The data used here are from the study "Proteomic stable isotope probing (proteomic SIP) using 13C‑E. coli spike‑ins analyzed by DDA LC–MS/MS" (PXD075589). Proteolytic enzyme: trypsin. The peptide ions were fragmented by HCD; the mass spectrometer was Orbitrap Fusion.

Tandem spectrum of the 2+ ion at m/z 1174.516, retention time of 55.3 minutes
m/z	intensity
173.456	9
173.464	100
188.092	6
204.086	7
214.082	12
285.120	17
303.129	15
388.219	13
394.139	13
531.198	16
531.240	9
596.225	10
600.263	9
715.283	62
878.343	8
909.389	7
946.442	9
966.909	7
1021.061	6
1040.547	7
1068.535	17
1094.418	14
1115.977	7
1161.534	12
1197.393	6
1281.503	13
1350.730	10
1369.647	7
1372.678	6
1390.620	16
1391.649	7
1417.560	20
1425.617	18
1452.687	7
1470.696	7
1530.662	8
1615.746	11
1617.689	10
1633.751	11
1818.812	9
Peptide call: SGSAIDSISLHWDTYPSHC[Carbamidomethyl]NT
Reliability: 0.99
Theoretical neutral mass: 2347.0175 Da
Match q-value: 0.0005
Termini: one end was not made by the enzyme
Residues the ladder does not order: S1-A4, S7-I8, P16-S17, C19-T21
Labelled peaks:
394.14 → y3
531.20 → y4
715.28 → y6
878.34 → y7
1094.42 → y9
1417.56 → y11
1530.66 → y12
1617.69 → y13
909.39 → y15(2+)
966.91 → y16(2+)
303.13 → b4
531.24 → b6
1068.54 → b11
1369.65 → b13
1470.70 → b14
1633.75 → b15
214.08 → b3-18
285.12 → b4-18
600.26 → b7-18
1452.69 → b14-18
1615.75 → b15-18
596.23 → PSHC[Carbamidomethyl]N internal